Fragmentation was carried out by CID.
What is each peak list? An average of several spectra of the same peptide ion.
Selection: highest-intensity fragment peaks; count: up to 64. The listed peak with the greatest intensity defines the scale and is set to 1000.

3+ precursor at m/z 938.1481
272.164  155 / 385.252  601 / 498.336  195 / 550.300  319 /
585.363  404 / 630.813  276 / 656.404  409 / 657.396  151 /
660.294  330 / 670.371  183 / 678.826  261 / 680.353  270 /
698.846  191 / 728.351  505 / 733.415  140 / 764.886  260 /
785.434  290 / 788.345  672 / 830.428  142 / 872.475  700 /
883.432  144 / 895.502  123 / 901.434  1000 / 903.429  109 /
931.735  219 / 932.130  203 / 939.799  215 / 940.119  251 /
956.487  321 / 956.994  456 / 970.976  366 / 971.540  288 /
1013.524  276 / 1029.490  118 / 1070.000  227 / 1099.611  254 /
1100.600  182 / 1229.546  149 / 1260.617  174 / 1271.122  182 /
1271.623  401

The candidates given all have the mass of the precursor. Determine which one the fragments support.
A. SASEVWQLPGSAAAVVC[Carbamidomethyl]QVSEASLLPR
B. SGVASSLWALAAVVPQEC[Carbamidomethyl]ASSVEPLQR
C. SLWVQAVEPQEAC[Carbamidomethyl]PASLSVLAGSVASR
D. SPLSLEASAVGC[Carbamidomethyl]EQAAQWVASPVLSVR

Option A.

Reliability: 99%
Peak identities:
901.434,b8
872.475,y8
788.345,b7
385.252,y3
956.994,y19^2 13C
656.404,y6
585.363,y5
660.294,b6
956.487,y19^2
550.300,y10^2
785.434,y7
971.540,y9
764.886,y14^2
1099.611,y10
932.130,prec-18^3
498.336,y4
1100.600,y10 13C
272.164,y2
657.396,y6 13C
883.432,b8-18